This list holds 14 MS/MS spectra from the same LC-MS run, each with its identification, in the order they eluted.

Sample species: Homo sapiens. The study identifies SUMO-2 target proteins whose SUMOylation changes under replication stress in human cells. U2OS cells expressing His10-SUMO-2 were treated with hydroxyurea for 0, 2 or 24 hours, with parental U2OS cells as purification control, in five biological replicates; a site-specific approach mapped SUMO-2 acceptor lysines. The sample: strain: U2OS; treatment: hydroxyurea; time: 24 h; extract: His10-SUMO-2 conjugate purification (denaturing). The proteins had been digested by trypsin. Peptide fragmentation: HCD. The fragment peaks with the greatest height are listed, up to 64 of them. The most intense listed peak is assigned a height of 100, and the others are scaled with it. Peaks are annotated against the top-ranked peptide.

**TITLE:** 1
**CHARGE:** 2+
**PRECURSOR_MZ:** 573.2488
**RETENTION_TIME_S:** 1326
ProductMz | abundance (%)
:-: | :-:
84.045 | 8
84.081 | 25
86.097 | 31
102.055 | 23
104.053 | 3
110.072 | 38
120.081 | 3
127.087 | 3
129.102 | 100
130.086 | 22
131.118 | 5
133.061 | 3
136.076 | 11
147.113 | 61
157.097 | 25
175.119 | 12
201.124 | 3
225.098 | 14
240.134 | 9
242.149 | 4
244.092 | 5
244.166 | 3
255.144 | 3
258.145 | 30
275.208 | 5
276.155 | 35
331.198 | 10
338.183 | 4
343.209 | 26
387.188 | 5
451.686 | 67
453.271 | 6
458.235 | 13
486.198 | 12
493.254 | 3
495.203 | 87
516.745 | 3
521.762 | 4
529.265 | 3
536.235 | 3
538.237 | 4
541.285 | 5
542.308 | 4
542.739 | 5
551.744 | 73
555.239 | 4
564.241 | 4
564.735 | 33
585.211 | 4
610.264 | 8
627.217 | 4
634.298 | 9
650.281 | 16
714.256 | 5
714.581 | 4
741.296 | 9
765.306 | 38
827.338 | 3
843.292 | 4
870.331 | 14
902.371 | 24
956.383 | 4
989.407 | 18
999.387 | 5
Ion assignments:
* 147.11 = y1 +K
* 276.16 = y2 +E
* 536.24 = y4 +ME
* 650.28 = y5 +N
* 765.31 = y6 +D
* 902.37 = y7 +H
* 451.69 = y7 2+
* 989.41 = y8 +S
* 495.20 = y8 2+
* 157.10 = b1 +[Carbamyl]-L
* 610.26 = b5
* 741.30 = b6 +M
* 870.33 = b7 +E
* 999.39 = b8 +E
* 130.09 = y1-NH3
* 258.15 = y2-H2O
* 387.19 = y3-H2O
* 486.20 = y8-H2O 2+
* 129.10 = a1
* 564.24 = prec-H2O 2+
* 564.74 = prec-NH3 2+
* 225.10 = int. SH
* 84.05 = imm E-H2O
* 84.08 = imm K-NH3
* 86.10 = imm L/I
* 102.06 = imm E
* 104.05 = imm M
* 110.07 = imm H
Proposed sequence: [Carbamyl]-LSHDNMEEK
Est. probability: 0.99
Mass error: +1.0 ppm

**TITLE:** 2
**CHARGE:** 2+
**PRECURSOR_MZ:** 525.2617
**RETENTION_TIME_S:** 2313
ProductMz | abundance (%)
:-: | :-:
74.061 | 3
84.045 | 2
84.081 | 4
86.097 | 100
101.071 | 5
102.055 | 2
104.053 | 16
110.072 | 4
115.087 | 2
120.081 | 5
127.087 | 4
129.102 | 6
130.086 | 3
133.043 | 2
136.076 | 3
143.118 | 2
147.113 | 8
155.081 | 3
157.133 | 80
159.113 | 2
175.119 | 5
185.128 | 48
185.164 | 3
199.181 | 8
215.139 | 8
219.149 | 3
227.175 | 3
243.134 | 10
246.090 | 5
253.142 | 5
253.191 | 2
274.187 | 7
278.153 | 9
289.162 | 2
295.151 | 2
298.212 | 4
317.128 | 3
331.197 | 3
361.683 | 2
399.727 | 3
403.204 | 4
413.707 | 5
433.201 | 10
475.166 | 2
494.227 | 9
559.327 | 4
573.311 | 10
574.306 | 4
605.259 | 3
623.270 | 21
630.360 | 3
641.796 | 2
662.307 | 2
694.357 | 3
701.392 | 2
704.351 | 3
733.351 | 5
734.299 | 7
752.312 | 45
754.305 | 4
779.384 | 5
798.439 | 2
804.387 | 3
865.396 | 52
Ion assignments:
* 147.11 = y1 +K
* 278.15 = y2 +M
* 494.23 = y4 +SE
* 623.27 = y5 +E
* 752.31 = y6 +E
* 865.40 = y7 +I
* 433.20 = y7 2+
* 185.13 = b2 +AL
* 298.21 = b3 +I
* 129.10 = y1-H2O
* 130.09 = y1-NH3
* 605.26 = y5-H2O
* 734.30 = y6-H2O
* 157.13 = a2
* 199.18 = int. LI-CO
* 215.14 = int. IE-CO
* 227.18 = int. LI
* 243.13 = int. IE
* 475.17 = int. EESE
* 84.05 = imm E-H2O
* 84.08 = imm K-NH3
* 86.10 = imm L/I
* 102.06 = imm E
* 104.05 = imm M
Proposed sequence: ALIEESEMK
Est. probability: 0.99
Mass error: -2.1 ppm

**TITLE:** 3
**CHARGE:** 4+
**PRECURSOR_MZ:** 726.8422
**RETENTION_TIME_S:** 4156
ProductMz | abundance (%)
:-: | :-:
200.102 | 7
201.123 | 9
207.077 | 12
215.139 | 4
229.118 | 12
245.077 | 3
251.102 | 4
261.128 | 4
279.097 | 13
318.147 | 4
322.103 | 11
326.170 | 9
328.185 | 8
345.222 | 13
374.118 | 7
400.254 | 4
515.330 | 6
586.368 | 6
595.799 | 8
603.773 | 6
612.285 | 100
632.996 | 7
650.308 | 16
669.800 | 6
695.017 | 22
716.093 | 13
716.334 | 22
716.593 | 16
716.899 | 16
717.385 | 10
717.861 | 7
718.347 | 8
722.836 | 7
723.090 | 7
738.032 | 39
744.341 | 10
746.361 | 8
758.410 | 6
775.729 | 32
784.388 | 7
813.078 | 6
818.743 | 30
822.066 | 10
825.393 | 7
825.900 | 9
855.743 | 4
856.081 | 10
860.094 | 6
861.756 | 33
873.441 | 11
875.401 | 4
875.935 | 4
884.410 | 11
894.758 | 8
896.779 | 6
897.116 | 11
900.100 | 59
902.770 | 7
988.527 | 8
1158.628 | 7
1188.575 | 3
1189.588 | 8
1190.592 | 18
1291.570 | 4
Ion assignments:
* 345.22 = y3 +GLR
* 633.00 = y17 3+
* 695.02 = y19 3+ +GE
* 738.03 = y20 3+ +E
* 775.73 = y21 3+ +L
* 818.74 = y22 3+ +E
* 861.76 = y23 3+ +E
* 900.10 = y24 3+ +D
* 207.08 = b1 +[Carbamyl]-Y
* 322.10 = b2 +D
* 374.12 = int. DEE
Proposed sequence: [Carbamyl]-YDEELEGERPHSFRLEQGGTADGLR
Est. probability: 0.90
Mass error: -1.3 ppm

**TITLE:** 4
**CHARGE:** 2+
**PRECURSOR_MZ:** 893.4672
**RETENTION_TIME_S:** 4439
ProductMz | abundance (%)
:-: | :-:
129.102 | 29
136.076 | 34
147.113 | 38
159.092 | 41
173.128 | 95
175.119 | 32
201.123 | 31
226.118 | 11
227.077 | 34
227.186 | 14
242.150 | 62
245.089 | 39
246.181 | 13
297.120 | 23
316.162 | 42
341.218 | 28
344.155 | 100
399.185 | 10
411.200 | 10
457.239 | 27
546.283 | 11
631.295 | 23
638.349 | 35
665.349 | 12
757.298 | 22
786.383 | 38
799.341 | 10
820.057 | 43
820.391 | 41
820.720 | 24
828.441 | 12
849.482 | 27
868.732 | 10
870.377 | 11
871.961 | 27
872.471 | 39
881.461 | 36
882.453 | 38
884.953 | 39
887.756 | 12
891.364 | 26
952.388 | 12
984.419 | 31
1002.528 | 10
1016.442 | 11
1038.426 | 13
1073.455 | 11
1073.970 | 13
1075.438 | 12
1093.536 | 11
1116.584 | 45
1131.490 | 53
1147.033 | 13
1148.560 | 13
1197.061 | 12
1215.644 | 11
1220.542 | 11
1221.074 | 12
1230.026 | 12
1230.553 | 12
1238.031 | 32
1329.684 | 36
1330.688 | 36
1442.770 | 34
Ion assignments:
* 147.11 = y1 +K
* 246.18 = y2 +V
* 638.35 = y5 +TQY
* 1002.53 = y8 +NHI
* 1116.58 = y9 +N
* 1215.64 = y10 +V
* 1329.68 = y11 +N
* 665.35 = y11 2+
* 1442.77 = y12 +L
* 828.44 = y14 2+ +NV
* 245.09 = b2 +[Carbamyl]-SN
* 344.16 = b3 +V
* 457.24 = b4 +L
* 1148.56 = b10
* 129.10 = y1-H2O
* 227.08 = b2-H2O
* 316.16 = a3
* 884.95 = prec-NH3 2+
* 136.08 = imm Y
* 1330.69 = y11 M+1
Proposed sequence: [Carbamyl]-SNVLNVNNHITQYVK
Est. probability: 0.99
Mass error: +1.6 ppm

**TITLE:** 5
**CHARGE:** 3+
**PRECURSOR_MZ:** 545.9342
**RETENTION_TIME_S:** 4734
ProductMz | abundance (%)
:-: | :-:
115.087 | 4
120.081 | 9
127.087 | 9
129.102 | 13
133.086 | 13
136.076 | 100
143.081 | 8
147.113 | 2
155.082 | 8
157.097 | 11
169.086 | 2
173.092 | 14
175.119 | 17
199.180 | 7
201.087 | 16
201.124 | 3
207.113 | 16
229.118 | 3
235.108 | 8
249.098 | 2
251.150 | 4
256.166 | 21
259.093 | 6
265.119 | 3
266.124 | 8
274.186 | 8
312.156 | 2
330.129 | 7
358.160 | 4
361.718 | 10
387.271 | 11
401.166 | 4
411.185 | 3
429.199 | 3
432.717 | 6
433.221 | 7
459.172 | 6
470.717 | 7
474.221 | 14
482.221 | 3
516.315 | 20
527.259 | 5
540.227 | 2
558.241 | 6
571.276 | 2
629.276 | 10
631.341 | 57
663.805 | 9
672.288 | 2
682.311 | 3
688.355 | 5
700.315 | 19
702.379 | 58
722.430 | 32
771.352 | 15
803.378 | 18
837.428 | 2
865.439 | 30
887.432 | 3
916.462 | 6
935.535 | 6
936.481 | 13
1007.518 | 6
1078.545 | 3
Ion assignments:
* 175.12 = y1 +R
* 274.19 = y2 +V
* 387.27 = y3 +L
* 516.32 = y4 +E
* 631.34 = y5 +D
* 702.38 = y6 +A
* 865.44 = y7 +Y
* 433.22 = y7 2+
* 936.48 = y8 +A
* 1007.52 = y9 +A
* 1078.55 = y10 +A
* 201.09 = b2 +AE
* 330.13 = b3 +E
* 459.17 = b4 +E
* 558.24 = b5 +V
* 629.28 = b6 +A
* 700.32 = b7 +A
* 771.35 = b8 +A
* 540.23 = b5-H2O
* 682.31 = b7-H2O
* 173.09 = a2
* 115.09 = int. AA-CO
* 143.08 = int. AA
* 201.12 = int. EV-CO
* 207.11 = int. AY-CO
* 229.12 = int. EV
* 235.11 = int. AY
* 259.09 = int. EE
* 358.16 = int. EEV
* 429.20 = int. EEVA
* 136.08 = imm Y
Proposed sequence: AEEEVAAAYADELVR
Est. probability: 0.99
Mass error: +1.2 ppm

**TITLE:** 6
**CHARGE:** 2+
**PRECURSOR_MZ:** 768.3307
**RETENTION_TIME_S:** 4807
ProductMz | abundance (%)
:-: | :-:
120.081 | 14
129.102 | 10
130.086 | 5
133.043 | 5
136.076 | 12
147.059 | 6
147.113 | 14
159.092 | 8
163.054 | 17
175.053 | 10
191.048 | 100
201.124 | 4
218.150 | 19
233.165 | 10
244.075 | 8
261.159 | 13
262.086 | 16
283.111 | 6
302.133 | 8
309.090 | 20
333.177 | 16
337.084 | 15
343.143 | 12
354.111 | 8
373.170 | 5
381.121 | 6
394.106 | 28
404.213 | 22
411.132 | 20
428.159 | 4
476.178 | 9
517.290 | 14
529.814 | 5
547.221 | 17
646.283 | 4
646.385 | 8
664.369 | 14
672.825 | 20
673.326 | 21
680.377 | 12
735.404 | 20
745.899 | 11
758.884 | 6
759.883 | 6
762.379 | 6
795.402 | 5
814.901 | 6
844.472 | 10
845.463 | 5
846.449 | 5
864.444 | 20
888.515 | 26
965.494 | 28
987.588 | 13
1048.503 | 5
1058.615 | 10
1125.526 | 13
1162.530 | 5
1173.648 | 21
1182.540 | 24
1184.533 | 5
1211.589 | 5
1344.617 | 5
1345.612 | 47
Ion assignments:
* 147.11 = y1 +K
* 218.15 = y2 +A
* 333.18 = y3 +D
* 404.21 = y4 +A
* 664.37 = y6 +FL
* 735.40 = y7 +A
* 864.44 = y8 +E
* 965.49 = y9 +T
* 1125.53 = y10 +C[Carbamidomethyl]
* 1182.54 = y11 +G
* 1345.61 = y12 +Y
* 191.05 = b1 +[Carbamyl]-M[Oxidation]
* 354.11 = b2 +Y
* 411.13 = b3 +G
* 129.10 = y1-H2O
* 130.09 = y1-NH3
* 201.12 = y2-NH3
* 163.05 = a1
* 233.17 = int. FL-CO
* 244.08 = int. C[Carbamidomethyl]T-H2O
* 261.16 = int. FL
* 262.09 = int. C[Carbamidomethyl]T
* 302.13 = int. TEA
* 381.12 = int. YGC[Carbamidomethyl]
* 120.08 = imm F
* 133.04 = imm C(cam)
* 136.08 = imm Y
Proposed sequence: [Carbamyl]-M[Oxidation]YGC[Carbamidomethyl]TEAFLADAK
Est. probability: 0.99
Mass error: +2.4 ppm

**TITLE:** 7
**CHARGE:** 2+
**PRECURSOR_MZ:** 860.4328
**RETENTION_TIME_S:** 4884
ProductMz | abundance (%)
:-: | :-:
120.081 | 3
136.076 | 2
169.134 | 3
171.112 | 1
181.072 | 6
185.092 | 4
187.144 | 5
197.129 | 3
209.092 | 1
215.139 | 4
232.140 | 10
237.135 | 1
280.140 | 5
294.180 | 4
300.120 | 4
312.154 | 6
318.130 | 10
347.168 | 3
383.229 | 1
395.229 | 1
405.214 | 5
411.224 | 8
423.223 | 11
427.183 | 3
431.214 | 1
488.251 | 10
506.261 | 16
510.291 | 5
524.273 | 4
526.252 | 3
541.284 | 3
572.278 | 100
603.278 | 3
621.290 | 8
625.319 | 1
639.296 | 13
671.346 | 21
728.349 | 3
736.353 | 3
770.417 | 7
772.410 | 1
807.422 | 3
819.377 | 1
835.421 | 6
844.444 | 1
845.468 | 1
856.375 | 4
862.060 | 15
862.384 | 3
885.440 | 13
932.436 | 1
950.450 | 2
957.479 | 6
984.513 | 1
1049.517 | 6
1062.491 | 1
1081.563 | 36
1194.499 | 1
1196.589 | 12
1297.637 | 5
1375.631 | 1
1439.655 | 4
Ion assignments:
* 232.14 = y2 +GR
* 347.17 = y3 +D
* 572.28 = y5 +PQ
* 671.35 = y6 +V
* 770.42 = y7 +V
* 885.44 = y8 +D
* 984.51 = y9 +V
* 1081.56 = y10 +P
* 541.28 = y10 2+
* 1196.59 = y11 +D
* 1297.64 = y12 +T
* 209.09 = b2 +[Gln->pyro-Glu]-QP
* 423.22 = b4 +LT
* 524.27 = b5 +T
* 639.30 = b6 +D
* 736.35 = b7 +P
* 835.42 = b8 +V
* 950.45 = b9 +D
* 1049.52 = b10 +V
* 405.21 = b4-H2O
* 506.26 = b5-H2O
* 621.29 = b6-H2O
* 932.44 = b9-H2O
* 294.18 = a3
* 395.23 = a4
* 807.42 = a8
* 169.13 = int. PV-CO
* 187.14 = int. LT-CO
* 197.13 = int. PV
* 215.14 = int. LT
* 300.12 = int. TTD-H2O
* 312.15 = int. DPV
* 318.13 = int. TTD
* 411.22 = int. PVDV
* 427.18 = int. DPVD
* 431.21 = int. LTTD
* 510.29 = int. PVDVV
* 625.32 = int. PLTTDP
Proposed sequence: [Gln->pyro-Glu]-QPLTTDPVDVVPQDGR
Est. probability: 0.99
Mass error: +2.0 ppm

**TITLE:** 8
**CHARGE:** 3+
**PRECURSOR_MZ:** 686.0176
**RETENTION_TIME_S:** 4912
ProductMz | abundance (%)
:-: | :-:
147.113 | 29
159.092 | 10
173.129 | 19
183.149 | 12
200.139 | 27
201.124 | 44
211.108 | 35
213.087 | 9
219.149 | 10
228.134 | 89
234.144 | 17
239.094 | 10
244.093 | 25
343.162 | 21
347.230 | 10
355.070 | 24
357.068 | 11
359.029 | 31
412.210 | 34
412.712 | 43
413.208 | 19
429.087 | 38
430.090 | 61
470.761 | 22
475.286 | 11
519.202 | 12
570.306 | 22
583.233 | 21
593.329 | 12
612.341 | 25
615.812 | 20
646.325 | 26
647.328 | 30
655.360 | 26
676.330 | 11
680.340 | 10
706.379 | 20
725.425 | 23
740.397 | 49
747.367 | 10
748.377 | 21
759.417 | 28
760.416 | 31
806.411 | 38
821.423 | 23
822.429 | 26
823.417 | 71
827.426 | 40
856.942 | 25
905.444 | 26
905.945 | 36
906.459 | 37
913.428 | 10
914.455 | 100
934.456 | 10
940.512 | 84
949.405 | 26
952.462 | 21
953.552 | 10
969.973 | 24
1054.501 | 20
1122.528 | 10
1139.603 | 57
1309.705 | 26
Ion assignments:
* 147.11 = y1 +K
* 234.14 = y2 +S
* 347.23 = y3 +L
* 475.29 = y4 +Q
* 612.34 = y5 +H
* 725.43 = y6 +I
* 953.55 = y8 +DI
* 1139.60 = y10 +GE
* 570.31 = y10 2+
* 1309.71 = y12 +GL
* 655.36 = y12 2+
* 806.41 = y15 2+ +SNT
* 856.94 = y16 2+ +T
* 914.46 = y17 2+ +D
* 228.13 = b2 +VQ
* 343.16 = b3 +D
* 905.44 = y17-H2O 2+
* 905.95 = y17-NH3 2+
* 969.97 = y18-NH3 2+
* 211.11 = b2-NH3
* 200.14 = a2
Proposed sequence: VQDTSNTGLGEDIIHQLSK as its M+1 isotope
Est. probability: 0.90

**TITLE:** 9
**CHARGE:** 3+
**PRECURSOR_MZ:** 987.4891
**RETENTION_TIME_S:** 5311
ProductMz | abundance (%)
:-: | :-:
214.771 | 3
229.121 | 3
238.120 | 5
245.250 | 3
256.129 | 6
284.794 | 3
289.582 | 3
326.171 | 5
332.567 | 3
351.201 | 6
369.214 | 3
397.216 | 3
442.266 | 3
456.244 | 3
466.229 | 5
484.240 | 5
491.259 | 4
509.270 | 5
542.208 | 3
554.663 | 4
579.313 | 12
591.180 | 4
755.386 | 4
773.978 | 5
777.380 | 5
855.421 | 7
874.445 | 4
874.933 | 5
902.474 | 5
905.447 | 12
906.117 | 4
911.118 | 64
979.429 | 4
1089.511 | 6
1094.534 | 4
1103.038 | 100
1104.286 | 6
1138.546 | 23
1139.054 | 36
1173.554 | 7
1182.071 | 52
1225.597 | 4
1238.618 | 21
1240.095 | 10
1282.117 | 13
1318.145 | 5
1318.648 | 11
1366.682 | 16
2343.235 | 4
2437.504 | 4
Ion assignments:
* 902.47 = y8
* 874.45 = y15 2+
* 1103.04 = y20 2+
* 1138.55 = y21 2+ +A
* 1182.07 = y22 2+ +S
* 1238.62 = y23 2+ +L
* 1282.12 = y24 2+ +S
* 911.12 = y26 3+ +PA
* 229.12 = b2 +DL
* 326.17 = b3 +P
* 397.22 = b4 +A
* 484.24 = b5 +S
* 755.39 = b8 +LSA
* 1094.53 = y20-NH3 2+
* 1173.55 = y22-NH3 2+
* 466.23 = b5-H2O
* 579.31 = b6-H2O
* 369.21 = a4
* 456.24 = a5
* 238.12 = int. PAS-H2O
* 256.13 = int. PAS
* 1139.05 = y21 2+ M+1
Proposed sequence: DLPASLSAPMSAAHQLQAMHAQSAELQR as its M+1 isotope
Est. probability: 0.90

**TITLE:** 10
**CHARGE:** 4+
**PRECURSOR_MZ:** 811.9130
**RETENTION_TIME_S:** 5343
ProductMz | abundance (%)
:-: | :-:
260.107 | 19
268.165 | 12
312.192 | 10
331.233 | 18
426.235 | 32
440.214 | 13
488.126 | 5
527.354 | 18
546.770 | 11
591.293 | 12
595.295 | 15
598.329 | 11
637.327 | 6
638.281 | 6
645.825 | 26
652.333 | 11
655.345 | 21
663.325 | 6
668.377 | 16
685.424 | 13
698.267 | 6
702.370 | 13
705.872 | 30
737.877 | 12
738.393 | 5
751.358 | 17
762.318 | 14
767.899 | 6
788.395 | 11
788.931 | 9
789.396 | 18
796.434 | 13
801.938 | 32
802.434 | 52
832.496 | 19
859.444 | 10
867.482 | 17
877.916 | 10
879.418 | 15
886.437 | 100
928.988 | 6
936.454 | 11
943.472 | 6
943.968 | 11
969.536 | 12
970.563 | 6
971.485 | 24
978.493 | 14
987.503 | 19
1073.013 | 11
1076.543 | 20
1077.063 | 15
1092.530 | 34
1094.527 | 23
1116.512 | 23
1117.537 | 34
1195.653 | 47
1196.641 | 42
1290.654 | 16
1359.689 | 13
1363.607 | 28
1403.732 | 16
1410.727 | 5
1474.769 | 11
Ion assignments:
* 663.33 = y6
* 1117.54 = y10
* 886.44 = y16 2+
* 591.29 = y16 3+
* 971.49 = y18 2+ +GI
* 1076.54 = y20 2+ +PL
* 638.28 = b6
* 751.36 = b7 +I
* 879.42 = b8 +Q
* 978.49 = b9 +V
* 1092.53 = b10 +N
* 1359.69 = b13 +PLG
* 877.92 = y16-NH3 2+
* 268.17 = int. PLG
* 655.35 = int. PVNSKE
Proposed sequence: APEEPNIQVNPLGIPVNSKEPEEVATC[Carbamidomethyl]VGR as its M+1 isotope
Est. probability: 0.90

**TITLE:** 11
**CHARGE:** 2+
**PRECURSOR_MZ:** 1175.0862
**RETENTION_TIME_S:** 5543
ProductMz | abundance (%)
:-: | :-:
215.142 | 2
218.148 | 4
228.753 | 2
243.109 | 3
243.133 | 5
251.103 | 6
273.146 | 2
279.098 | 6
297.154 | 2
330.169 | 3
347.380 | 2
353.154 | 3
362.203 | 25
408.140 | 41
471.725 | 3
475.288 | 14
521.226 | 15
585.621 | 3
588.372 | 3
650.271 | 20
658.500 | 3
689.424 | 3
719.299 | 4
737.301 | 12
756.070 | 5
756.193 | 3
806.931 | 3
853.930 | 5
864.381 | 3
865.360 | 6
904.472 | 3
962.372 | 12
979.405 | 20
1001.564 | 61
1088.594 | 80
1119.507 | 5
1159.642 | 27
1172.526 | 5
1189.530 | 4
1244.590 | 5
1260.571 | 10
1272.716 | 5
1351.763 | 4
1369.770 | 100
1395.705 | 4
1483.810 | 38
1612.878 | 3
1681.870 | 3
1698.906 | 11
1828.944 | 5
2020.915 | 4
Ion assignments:
* 218.15 = y2 +AK
* 362.20 = y4 +GS
* 475.29 = y5 +L
* 588.37 = y6 +L
* 689.42 = y7 +T
* 1001.56 = y10 +PTN
* 1088.59 = y11 +S
* 1159.64 = y12 +A
* 1272.72 = y13 +L
* 1369.77 = y14 +P
* 1483.81 = y15 +N
* 1698.91 = y17 +SQ
* 279.10 = b2 +DY
* 408.14 = b3 +E
* 521.23 = b4 +I
* 650.27 = b5 +E
* 737.30 = b6 +S
* 865.36 = b7 +Q
* 979.41 = b8 +N
* 1189.53 = b10 +PL
* 1260.57 = b11 +A
* 1351.76 = y14-H2O
* 1681.87 = y17-NH3
* 962.37 = b8-NH3
* 1172.53 = b10-NH3
* 251.10 = a2
* 243.11 = int. QN
* 243.13 = int. EI
* 330.17 = int. IES
Proposed sequence: DYEIESQNPLASPTNTLLGSAK as its M+1 isotope
Est. probability: 0.90

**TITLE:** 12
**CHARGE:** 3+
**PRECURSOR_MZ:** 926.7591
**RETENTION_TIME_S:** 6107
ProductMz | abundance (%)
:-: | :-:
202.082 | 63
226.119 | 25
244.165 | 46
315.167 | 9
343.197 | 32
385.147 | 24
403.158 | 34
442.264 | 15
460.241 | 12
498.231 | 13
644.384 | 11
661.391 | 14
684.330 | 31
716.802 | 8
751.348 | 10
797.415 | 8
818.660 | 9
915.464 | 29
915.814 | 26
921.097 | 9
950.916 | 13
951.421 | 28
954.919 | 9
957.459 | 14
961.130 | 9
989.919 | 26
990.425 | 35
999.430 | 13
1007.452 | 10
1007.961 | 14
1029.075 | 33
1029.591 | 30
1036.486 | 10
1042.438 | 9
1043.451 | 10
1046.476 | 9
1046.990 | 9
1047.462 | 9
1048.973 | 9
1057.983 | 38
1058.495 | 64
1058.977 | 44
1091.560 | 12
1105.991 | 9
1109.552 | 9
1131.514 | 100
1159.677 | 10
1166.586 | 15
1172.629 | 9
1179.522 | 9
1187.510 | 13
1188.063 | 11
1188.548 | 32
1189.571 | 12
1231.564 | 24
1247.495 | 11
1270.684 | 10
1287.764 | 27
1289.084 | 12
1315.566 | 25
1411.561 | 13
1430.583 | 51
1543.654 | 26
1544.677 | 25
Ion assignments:
* 244.17 = y2 +PK
* 460.24 = y4 +SE
* 684.33 = y6 +SH
* 797.42 = y7 +I
* 1187.51 = y10 +DDC[Carbamidomethyl]
* 1315.57 = y11 +Q
* 1430.58 = y12 +D
* 1543.65 = y13 +I
* 950.92 = y16 2+ +DEL
* 1007.45 = y17 2+ +L
* 1057.98 = y18 2+ +T
* 1131.51 = y19 2+ +F
* 1188.06 = y20 2+ +L
* 1231.56 = y21 2+ +S
* 202.08 = b2 +NS
* 403.16 = b4 +NS
* 1048.97 = y18-H2O 2+
* 385.15 = b4-H2O
* 498.23 = b5-H2O
* 315.17 = int. NSL
* 951.42 = y16 2+ M+1
* 1007.96 = y17 2+ M+1
Proposed sequence: NSNSLFTLDELIDQDDC[Carbamidomethyl]ISHSEPK as its M+1 isotope
Est. probability: 0.90

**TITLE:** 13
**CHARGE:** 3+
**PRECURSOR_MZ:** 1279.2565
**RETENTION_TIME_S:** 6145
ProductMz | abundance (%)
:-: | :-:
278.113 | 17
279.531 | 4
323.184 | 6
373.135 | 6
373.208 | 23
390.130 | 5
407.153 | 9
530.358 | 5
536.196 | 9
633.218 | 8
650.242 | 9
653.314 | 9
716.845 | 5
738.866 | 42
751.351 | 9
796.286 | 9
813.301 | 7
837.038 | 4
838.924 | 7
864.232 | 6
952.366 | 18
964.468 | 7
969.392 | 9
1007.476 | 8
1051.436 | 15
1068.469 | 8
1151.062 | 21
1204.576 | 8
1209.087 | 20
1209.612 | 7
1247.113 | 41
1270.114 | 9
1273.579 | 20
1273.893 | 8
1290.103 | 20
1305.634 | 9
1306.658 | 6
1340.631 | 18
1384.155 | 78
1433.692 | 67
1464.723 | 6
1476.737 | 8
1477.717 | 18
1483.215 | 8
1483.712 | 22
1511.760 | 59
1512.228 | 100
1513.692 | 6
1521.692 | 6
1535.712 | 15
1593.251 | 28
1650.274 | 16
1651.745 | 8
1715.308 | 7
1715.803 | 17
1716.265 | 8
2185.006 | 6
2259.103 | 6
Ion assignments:
* 1476.74 = y12
* 738.87 = y12 2+
* 838.92 = y14 2+ +TV
* 1007.48 = y17 2+ +SSY
* 1151.06 = y20 2+ +SSL
* 1290.10 = y22 2+ +YD
* 1340.63 = y23 2+ +T
* 1384.16 = y24 2+ +S
* 1433.69 = y25 2+ +V
* 1483.22 = y26 2+ +V
* 1593.25 = y28 2+ +YG
* 1650.27 = y29 2+ +N
* 278.11 = b2 +YN
* 407.15 = b3 +E
* 536.20 = b4 +E
* 650.24 = b5 +N
* 813.30 = b6 +Y
* 969.39 = b8 +GV
* 1068.47 = b9 +V
* 390.13 = b3-NH3
* 633.22 = b5-NH3
* 796.29 = b6-NH3
* 952.37 = b8-NH3
* 1051.44 = b9-NH3
* 373.14 = int. NEE
* 1483.71 = y26 2+ M+1
Proposed sequence: YNEENYGVVSTYDSSLSSYTVPLERDNSEEFLK as its M+1 isotope
Est. probability: 0.90

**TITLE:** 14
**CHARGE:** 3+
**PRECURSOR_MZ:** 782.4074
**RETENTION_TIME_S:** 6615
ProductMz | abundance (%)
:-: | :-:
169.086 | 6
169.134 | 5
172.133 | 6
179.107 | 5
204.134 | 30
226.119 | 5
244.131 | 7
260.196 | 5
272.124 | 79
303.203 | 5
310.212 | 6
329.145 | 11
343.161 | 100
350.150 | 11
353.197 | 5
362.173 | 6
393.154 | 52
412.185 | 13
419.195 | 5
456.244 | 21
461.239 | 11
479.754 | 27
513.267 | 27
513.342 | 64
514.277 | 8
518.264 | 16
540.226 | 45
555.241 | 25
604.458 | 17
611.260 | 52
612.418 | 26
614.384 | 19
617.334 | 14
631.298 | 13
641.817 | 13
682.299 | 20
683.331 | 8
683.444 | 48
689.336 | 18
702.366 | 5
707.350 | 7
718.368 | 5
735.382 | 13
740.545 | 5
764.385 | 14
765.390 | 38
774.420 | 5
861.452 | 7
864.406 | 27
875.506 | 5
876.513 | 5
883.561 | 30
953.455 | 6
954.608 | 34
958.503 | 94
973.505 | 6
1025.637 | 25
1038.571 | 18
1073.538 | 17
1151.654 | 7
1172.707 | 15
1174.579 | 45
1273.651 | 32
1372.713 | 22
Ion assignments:
* 260.20 = y2 +LK
* 614.38 = y6
* 774.42 = y7 +C[Carbamidomethyl]
* 861.45 = y8 +S
* 958.50 = y9 +P
* 479.75 = y9 2+
* 1073.54 = y10 +D
* 1174.58 = y11 +T
* 1273.65 = y12 +V
* 1372.71 = y13 +V
* 272.12 = b2 +[Carbamyl]-DI
* 343.16 = b3 +A
* 456.24 = b4 +L
* 513.27 = b5 +G
* 973.51 = b9
* 244.13 = a2
* 362.17 = int. VFD
* 419.20 = int. GVFD
* 461.24 = int. VFDV
Proposed sequence: [Carbamyl]-DIALGVFDVVVTDPSC[Carbamidomethyl]PASVLK
Est. probability: 0.99
Mass error: +0.8 ppm